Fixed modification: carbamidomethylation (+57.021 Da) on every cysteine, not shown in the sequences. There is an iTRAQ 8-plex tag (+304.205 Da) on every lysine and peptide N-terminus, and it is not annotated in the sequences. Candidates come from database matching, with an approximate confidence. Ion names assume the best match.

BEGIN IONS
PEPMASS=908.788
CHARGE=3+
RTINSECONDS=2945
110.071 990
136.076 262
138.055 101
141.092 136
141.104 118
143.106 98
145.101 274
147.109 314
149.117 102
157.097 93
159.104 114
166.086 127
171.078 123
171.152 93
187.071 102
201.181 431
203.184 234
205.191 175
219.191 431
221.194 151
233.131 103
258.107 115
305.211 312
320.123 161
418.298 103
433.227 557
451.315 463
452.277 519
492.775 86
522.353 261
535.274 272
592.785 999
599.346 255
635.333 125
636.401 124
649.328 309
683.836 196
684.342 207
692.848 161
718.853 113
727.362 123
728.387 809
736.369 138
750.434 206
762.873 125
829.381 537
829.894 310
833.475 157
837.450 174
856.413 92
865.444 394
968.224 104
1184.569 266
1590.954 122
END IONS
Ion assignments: 110.071 (imm H), 187.071 (int(AD)), 258.107 (int(ADA)), 305.211 (intact tag), 320.123 (int(FGD)), 433.227 (b(4) 2+), 451.315 (y(1)), 452.277 (b(1)), 522.353 (y(2)), 535.274 (b(6) 2+), 592.785 (b(7) 2+), 599.346 (b(2)), 636.401 (y(3)), 649.328 (b(8) 2+), 683.836 (b(9)-H2O 2+), 684.342 (b(9)-H2O 2+ M+1), 692.848 (b(9) 2+), 727.362 (b(10)-H2O 2+), 728.387 (b(3)), 736.369 (b(10) 2+), 750.434 (y(4)), 762.873 (b(11)-H2O 2+), 829.381 (b(12) 2+), 833.475 (y(5)-CH4SO), 837.450 (a(4)), 865.444 (b(4)), 1184.569 (b(7))
Candidate sequences:
1) FFEHFGDLSSADAVM[Oxidation]NNAK: very strong, 99%
Modifications: oxidation on M15 | Intensity explained: 66% | Bonds covered: 14 of 18 | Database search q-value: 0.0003 | Measured neutral mass: 2723.342 Da

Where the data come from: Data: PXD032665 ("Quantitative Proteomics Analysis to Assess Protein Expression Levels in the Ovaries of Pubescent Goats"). The biological source of the sample is Capra hircus. The sample: strain: Anhui white goat; material: ovary; itraq mix: prepubertal and pubertal ovaries. Protein cleavage by trypsin. Acquisition instrument: Q Exactive HF.